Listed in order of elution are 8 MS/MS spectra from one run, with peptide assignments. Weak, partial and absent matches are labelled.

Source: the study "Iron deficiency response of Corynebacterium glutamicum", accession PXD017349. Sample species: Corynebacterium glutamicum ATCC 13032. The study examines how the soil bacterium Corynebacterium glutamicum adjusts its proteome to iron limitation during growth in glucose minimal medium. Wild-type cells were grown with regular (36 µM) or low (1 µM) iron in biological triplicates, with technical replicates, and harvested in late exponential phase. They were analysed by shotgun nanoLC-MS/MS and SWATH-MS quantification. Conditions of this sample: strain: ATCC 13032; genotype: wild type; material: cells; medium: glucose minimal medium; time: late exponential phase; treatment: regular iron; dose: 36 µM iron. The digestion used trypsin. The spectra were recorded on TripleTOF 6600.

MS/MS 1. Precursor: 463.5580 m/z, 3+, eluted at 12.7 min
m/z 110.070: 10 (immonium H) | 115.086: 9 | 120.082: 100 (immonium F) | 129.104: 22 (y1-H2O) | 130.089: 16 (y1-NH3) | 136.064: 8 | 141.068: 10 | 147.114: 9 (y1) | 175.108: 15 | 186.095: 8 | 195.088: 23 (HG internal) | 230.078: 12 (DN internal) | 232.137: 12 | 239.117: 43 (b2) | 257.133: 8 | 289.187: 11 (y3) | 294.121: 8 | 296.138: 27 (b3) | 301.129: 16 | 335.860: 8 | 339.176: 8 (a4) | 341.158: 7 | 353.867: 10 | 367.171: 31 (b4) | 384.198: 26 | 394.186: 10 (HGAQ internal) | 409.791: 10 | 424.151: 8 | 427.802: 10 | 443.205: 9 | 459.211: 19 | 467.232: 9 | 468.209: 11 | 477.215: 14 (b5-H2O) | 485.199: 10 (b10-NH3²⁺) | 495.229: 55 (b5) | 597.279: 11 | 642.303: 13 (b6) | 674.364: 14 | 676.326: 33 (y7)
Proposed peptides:
#1 THGAQFAGTDNAAK | confident, 99%
PTMs: none
Formula: C58H89N19O21
Precursor mass error: +3.0 ppm
Share of listed intensity explained: 65%
From protein: UDP-N-acetylmuramoyl-L-alanyl-D-glutamate--2,6-diaminopimelate ligase (murE, Q8NNN0)
Species: Corynebacterium glutamicum
Stretches of unproven order: T1-H2, G8-N11

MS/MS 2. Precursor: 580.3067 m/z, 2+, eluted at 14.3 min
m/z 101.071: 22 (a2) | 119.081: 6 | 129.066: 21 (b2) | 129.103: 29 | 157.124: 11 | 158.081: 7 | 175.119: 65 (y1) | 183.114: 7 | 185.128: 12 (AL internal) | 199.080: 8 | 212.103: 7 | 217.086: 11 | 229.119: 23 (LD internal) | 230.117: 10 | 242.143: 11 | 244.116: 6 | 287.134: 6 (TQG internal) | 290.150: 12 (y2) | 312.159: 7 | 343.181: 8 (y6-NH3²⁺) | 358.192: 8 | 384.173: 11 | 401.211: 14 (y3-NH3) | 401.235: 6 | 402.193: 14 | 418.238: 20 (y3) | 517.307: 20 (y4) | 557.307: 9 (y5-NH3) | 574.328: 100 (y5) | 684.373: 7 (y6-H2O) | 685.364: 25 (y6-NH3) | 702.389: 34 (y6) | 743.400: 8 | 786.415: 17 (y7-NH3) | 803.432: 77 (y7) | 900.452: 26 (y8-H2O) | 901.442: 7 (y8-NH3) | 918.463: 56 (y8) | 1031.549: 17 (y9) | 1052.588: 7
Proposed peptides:
#1 GALDTQGVKDR | confident, 99%
PTMs: none
Formula: C47H82N16O18
Precursor mass error: -0.4 ppm
Share of listed intensity explained: 78%
From protein: Small ribosomal subunit protein uS12 (rpsL, Q8NT21)
Species: Corynebacterium glutamicum
Stretches of unproven order: G1-A2

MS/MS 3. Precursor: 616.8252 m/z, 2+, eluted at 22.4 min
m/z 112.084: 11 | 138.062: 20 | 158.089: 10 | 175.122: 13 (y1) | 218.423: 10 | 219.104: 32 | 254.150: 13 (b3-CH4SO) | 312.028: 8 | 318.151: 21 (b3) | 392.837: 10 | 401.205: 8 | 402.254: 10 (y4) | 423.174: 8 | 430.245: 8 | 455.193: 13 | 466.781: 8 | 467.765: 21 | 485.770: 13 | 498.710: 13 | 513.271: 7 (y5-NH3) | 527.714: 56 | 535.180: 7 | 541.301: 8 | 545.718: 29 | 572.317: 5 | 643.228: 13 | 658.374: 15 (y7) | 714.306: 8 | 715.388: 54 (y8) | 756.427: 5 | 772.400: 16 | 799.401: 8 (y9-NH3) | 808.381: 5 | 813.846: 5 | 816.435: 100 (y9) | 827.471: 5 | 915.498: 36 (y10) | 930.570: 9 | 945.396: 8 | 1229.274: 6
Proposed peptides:
#1 VAM(ox)VTGGAQGIGR | fairly confident, 90%
PTMs: oxidation on M3
Formula: C50H89N17O17S
Precursor mass error: +1.2 ppm
Share of listed intensity explained: 42%
From protein: diacetyl reductase [(S)-acetoin forming] (Cgl2674, Q8NMA4)
Species: Corynebacterium glutamicum
Stretches of unproven order: V1-M3, G7-Q9, G10-G12

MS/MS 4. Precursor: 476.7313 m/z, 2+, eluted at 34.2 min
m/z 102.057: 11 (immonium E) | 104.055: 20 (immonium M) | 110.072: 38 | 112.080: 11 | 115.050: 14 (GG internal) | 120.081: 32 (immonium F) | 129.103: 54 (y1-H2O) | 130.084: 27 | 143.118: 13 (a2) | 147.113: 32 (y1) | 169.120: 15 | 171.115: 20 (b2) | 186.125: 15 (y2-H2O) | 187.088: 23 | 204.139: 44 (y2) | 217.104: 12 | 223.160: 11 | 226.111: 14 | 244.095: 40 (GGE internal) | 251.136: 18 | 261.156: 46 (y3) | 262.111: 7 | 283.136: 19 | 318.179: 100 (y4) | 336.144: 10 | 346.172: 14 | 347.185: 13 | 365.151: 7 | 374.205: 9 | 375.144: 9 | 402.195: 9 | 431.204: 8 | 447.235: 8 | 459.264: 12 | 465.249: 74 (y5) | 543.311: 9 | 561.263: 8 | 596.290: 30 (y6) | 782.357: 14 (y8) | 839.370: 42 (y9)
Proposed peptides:
#1 LGGEMFGGGK | confident, 99%
PTMs: none
Formula: C41H65N11O13S
Precursor mass error: -0.4 ppm
Share of listed intensity explained: 66%
From protein: Uridylate kinase (pyrH, P59004)
Species: Corynebacterium glutamicum
Stretches of unproven order: G3-E4

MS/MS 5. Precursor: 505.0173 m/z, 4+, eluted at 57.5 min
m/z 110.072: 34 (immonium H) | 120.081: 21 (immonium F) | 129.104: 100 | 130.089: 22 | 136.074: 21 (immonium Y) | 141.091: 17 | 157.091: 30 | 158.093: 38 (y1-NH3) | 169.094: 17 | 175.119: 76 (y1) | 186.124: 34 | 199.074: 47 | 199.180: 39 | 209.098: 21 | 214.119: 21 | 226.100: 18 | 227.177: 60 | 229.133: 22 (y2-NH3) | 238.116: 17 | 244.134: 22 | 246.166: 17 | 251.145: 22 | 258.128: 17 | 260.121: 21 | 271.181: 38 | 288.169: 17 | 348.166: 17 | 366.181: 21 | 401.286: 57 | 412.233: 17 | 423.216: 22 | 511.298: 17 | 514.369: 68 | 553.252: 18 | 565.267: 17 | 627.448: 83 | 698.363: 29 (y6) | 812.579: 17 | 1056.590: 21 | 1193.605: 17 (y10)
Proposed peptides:
#1 ISPENVALHTKEFAAYAR | tentative, 60%

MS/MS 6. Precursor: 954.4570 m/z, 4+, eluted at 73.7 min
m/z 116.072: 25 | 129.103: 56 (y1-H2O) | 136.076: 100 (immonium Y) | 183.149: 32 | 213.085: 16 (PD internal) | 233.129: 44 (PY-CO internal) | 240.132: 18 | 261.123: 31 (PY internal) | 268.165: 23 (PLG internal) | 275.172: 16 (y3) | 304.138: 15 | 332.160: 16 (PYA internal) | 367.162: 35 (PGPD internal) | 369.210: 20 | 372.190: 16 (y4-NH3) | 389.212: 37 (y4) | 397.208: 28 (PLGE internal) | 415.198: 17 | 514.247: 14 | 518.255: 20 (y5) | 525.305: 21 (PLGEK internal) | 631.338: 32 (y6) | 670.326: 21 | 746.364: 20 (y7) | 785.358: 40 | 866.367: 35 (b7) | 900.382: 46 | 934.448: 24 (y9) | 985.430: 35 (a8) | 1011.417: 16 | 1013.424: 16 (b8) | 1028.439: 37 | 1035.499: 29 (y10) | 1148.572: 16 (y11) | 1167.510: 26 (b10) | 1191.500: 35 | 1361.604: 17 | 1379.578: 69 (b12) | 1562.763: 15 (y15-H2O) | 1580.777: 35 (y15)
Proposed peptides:
#1 STYQDDRFPGPDPYAPLGEKPSFTLTSTDLENGAK | fairly confident, 90%
PTMs: none
Formula: C169H252N42O59
Precursor mass error: -0.5 ppm
Share of listed intensity explained: 70%
From protein: Phospholipid-binding protein (Cgl1523, Q8NQB5)
Species: Corynebacterium glutamicum
Stretches of unproven order: S1-R7, P9-G10, P11-D12, P13-K20, P21-T24, S27-T28, G33-K35

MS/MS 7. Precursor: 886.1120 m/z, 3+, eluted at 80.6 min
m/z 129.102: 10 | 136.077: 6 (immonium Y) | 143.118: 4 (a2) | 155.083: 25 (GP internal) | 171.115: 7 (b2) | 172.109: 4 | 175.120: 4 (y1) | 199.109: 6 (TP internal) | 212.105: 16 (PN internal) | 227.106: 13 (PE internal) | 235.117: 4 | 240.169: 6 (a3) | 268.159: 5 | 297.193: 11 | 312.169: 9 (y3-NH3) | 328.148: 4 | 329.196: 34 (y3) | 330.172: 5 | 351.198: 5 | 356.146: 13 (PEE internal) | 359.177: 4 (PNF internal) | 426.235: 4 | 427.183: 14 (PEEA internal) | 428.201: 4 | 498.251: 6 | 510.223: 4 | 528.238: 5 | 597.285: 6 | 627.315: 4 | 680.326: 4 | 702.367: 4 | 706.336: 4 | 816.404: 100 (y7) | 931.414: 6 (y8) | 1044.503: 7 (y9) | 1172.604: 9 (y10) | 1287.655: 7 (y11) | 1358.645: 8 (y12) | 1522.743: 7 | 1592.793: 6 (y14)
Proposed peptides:
#1 IGPGITPEEAVAYADKLDPNFEPGR | fairly confident, 90%
PTMs: none
Formula: C119H182N30O39
Precursor mass error: -1.5 ppm
Share of listed intensity explained: 75%
From protein: Phospho-2-dehydro-3-deoxyheptonate aldolase (Cgl2178, Q8NNL5)
Species: Corynebacterium glutamicum
Stretches of unproven order: I1-G2, P3-V11, A12-Y13, P19-E22, P23-G24

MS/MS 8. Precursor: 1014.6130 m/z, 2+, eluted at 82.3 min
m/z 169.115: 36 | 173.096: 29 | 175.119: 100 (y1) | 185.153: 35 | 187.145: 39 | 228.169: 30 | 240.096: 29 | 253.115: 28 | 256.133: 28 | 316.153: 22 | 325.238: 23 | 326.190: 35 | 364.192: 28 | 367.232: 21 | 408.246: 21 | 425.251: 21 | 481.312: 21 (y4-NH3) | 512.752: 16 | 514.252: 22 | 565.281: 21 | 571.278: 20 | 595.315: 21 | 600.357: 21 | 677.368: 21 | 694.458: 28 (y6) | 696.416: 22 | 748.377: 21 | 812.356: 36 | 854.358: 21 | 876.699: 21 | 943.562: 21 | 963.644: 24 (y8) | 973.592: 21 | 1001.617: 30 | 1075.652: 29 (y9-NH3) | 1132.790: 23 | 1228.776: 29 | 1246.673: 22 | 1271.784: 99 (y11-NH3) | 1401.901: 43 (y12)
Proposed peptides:
#1 LVADLDIPVEIRPVPIIR | tentative, 60%